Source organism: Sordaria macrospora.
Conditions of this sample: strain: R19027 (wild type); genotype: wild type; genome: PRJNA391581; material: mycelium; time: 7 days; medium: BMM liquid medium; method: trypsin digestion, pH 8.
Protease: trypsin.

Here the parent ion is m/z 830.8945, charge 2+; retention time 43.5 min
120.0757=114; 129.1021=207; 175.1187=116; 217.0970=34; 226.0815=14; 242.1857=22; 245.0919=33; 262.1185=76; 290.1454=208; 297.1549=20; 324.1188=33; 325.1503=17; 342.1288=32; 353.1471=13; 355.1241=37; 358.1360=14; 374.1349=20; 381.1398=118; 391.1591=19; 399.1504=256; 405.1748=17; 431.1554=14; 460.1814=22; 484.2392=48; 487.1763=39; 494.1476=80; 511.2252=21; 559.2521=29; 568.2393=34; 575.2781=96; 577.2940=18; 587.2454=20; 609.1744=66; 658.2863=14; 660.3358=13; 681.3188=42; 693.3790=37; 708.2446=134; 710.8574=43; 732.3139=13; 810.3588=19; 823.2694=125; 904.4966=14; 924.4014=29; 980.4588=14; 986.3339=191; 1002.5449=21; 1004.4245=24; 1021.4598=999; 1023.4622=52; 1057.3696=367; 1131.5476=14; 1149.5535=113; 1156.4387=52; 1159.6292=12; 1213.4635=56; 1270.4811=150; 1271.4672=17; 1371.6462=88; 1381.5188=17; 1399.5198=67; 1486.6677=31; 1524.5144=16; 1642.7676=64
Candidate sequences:
1. (pyro)-QETGLKPNELYDDR 99%
Chemical formula: C71H109N19O27 | Error: +0.3 ppm | Explained intensity: 50% | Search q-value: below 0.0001 | Taxon: Sordaria macrospora | Observed mass: 1659.774 Da
Peaks accounted for: {"175.1187": "y1+", "242.1857": "internal LK", "290.1454": "y2+", "324.1188": "b3-H2O+", "342.1288": "b3+", "381.1398": "b4-H2O+", "399.1504": "b4+", "405.1748": "y3+", "511.2252": "y8++", "568.2393": "y4+", "575.2781": "y9++", "660.3358": "y11++", "681.3188": "y5+", "710.8574": "y12++", "732.3139": "internal PNELYD", "810.3588": "y6+", "924.4014": "y7+", "980.4588": "b9+", "1004.4245": "y8-NH3+", "1021.4598": "y8+", "1131.5476": "y9-H2O+", "1149.5535": "y9+", "1371.6462": "b12+", "1486.6677": "b13+"}